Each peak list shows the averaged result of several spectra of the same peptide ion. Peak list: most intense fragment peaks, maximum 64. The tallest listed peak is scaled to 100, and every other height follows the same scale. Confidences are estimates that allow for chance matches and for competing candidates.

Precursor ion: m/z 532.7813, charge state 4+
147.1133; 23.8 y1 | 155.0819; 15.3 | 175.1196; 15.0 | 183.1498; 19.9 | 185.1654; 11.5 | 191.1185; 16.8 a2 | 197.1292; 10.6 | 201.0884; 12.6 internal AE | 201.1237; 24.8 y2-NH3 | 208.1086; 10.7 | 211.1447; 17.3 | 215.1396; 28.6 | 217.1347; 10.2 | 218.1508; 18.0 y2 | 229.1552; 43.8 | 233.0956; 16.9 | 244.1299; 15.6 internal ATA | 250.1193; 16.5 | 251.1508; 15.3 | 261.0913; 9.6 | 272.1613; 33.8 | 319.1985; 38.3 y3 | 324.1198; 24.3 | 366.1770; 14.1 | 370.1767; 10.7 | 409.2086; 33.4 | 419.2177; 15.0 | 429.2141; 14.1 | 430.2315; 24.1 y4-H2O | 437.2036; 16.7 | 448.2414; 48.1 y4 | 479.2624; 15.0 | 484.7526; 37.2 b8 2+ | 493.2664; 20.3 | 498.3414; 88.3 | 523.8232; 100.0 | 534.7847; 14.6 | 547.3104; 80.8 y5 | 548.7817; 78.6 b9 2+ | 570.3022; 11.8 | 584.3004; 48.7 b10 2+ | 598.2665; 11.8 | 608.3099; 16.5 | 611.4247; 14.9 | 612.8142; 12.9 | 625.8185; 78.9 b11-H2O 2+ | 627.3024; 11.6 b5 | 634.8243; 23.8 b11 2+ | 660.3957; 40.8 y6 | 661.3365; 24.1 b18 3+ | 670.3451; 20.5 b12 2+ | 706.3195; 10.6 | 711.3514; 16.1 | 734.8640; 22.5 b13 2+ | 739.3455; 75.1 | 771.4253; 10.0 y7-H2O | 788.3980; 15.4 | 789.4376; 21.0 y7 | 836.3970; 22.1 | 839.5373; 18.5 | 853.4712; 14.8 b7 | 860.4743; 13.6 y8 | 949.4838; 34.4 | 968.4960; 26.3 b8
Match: AFDHRLIDQATAEIVETAK
Certainty: 99%
Modifications: none | Calculated mass: 2127.0960 Da | Protein: Small ribosomal subunit protein uS10 (rpsJ, P0A7R5) | Location: 12-30 | Protein's organism: Escherichia coli | Order not fixed by the main ion series: A1-R5

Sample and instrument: Species: Escherichia coli. Ions fragmented via HCD.